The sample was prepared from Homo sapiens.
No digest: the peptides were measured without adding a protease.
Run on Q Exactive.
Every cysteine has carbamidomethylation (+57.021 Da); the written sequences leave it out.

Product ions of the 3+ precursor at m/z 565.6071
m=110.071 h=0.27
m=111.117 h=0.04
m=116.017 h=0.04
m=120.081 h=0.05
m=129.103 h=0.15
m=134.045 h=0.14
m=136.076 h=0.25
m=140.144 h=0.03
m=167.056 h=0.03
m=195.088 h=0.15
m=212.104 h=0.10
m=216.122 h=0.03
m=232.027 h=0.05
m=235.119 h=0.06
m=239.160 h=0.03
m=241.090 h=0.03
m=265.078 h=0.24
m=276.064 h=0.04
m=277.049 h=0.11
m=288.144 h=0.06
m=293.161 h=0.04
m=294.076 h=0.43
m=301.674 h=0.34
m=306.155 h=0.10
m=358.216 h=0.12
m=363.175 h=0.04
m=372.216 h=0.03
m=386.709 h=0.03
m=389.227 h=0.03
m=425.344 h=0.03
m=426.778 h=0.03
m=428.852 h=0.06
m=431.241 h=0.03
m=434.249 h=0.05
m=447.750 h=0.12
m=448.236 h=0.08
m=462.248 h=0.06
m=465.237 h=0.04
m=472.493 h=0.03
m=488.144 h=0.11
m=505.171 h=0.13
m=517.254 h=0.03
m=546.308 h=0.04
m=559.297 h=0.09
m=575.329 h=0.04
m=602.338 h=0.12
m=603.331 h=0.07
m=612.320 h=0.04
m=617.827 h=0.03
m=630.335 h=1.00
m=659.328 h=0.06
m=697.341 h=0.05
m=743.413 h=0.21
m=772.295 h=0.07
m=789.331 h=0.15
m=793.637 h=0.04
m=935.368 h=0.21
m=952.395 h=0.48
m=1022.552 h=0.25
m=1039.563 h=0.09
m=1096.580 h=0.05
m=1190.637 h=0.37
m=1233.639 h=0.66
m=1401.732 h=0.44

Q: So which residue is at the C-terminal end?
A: The residue is aspartate (D).

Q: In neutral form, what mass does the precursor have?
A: 1693.799 Da, from (m/z − 1.00728) × 3.

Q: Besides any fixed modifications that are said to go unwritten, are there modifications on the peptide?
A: Nope.

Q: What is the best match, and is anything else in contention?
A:
- APHGPGLIYRQPNCD: 99%

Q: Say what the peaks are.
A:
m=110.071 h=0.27 immonium H
m=111.117 h=0.04 ?
m=116.017 h=0.04 ?
m=120.081 h=0.05 ?
m=129.103 h=0.15 ?
m=134.045 h=0.14 y1
m=136.076 h=0.25 immonium Y
m=140.144 h=0.03 ?
m=167.056 h=0.03 ?
m=195.088 h=0.15 internal HG
m=212.104 h=0.10 internal PN
m=216.122 h=0.03 ?
m=232.027 h=0.05 ?
m=235.119 h=0.06 internal PH
m=239.160 h=0.03 ?
m=241.090 h=0.03 ?
m=265.078 h=0.24 ?
m=276.064 h=0.04 y2-18
m=277.049 h=0.11 ?
m=288.144 h=0.06 b3-18
m=293.161 h=0.04 ?
m=294.076 h=0.43 y2
m=301.674 h=0.34 ?
m=306.155 h=0.10 b3
m=358.216 h=0.12 ?
m=363.175 h=0.04 b4
m=372.216 h=0.03 b8^2
m=386.709 h=0.03 ?
m=389.227 h=0.03 ?
m=425.344 h=0.03 ?
m=426.778 h=0.03 ?
m=428.852 h=0.06 ?
m=431.241 h=0.03 ?
m=434.249 h=0.05 ?
m=447.750 h=0.12 ?
m=448.236 h=0.08 ?
m=462.248 h=0.06 ?
m=465.237 h=0.04 ?
m=472.493 h=0.03 ?
m=488.144 h=0.11 y4-17
m=505.171 h=0.13 y4
m=517.254 h=0.03 b6
m=546.308 h=0.04 ?
m=559.297 h=0.09 internal PHGPGL
m=575.329 h=0.04 ?
m=602.338 h=0.12 a7
m=603.331 h=0.07 ?
m=612.320 h=0.04 b7-18
m=617.827 h=0.03 ?
m=630.335 h=1.00 b7
m=659.328 h=0.06 ?
m=697.341 h=0.05 ?
m=743.413 h=0.21 b8
m=772.295 h=0.07 y6-17
m=789.331 h=0.15 y6
m=793.637 h=0.04 ?
m=935.368 h=0.21 y7-17
m=952.395 h=0.48 y7
m=1022.552 h=0.25 ?
m=1039.563 h=0.09 ?
m=1096.580 h=0.05 ?
m=1190.637 h=0.37 b11
m=1233.639 h=0.66 ?
m=1401.732 h=0.44 b13

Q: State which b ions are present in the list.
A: b3, b4, b6, b7, b8, b11 and b13.

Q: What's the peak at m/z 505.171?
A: The peak at m/z 505.171 is y4: the last 4 residues (PNCD), charge 1+.

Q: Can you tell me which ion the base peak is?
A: For m/z 630.335, the assignment is b7: the first 7 residues (APHGPGL), charge 1+.